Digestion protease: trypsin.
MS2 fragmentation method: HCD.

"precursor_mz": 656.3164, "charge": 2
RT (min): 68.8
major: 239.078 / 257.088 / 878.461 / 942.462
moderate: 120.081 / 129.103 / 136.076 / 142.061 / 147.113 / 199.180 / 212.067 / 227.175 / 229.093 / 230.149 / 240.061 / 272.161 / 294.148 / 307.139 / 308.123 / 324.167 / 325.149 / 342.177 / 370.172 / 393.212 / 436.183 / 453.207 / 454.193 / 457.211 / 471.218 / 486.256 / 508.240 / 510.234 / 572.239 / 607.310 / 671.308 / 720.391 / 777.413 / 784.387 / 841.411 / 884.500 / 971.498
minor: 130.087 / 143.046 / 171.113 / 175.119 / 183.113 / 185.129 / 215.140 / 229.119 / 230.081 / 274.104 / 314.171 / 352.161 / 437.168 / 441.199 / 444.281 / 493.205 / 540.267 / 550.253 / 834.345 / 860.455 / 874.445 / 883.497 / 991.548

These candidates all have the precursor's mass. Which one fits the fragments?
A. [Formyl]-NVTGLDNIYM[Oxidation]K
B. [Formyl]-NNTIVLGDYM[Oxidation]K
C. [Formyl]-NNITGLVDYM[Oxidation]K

C, peptide [Formyl]-NNITGLVDYM[Oxidation]K.

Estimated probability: 0.85
Annotation:
y1-H2O+ 129.10
y1-NH3+ 130.09
imm. Y 136.08
b1+ 143.05
y1+ 147.11
int(GL) 171.11
int(IT) 215.14
a2+ 229.09
y2-CH4SO+ 230.15
b2-H2O+ 239.08
b2-NH3+ 240.06
b2+ 257.09
int(ITG) 272.16
y2+ 294.15
a3+ 342.18
b3-H2O+ 352.16
b3+ 370.17
y3-CH4SO+ 393.21
b4-H2O+ 453.21
b4-NH3+ 454.19
y3+ 457.21
b4+ 471.22
y4-CH4SO+ 508.24
b5-H2O+ 510.23
y4+ 572.24
y5-CH4SO+ 607.31
y5+ 671.31
y6-CH4SO+ 720.39
y7-CH4SO+ 777.41
y6+ 784.39
y7+ 841.41
y8-CH4SO+ 878.46
y8+ 942.46
y9-CH4SO+ 991.55